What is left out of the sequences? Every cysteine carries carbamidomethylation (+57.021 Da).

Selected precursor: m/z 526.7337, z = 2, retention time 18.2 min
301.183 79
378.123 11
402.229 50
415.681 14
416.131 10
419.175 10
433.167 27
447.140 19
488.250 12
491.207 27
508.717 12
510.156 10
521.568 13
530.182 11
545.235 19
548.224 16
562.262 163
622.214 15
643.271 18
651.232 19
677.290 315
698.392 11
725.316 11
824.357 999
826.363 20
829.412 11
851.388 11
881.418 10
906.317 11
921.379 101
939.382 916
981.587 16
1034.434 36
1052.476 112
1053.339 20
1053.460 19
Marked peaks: [(824.357, "y7"), (939.382, "y8"), (677.290, "y6"), (562.262, "y5"), (921.379, "y8-18"), (301.183, "y3"), (402.229, "y4"), (491.207, "b4"), (545.235, "y5-17"), (651.232, "b5"), (378.123, "int DFD")]
Match: IDFDCTPGK
Confidence: 0.99
PTMs: only the fixed ones
Molecular formula: C45H69N11O16S
Intensity explained: 85%
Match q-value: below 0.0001

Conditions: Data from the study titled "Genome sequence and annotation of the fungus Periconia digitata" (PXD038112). This sample is of Periconia digitata origin. Experimental condition: strain: Y3 (CNCM I-4278); material: mycelium. Proteolysis was carried out with trypsin. Instrument = timsTOF Pro.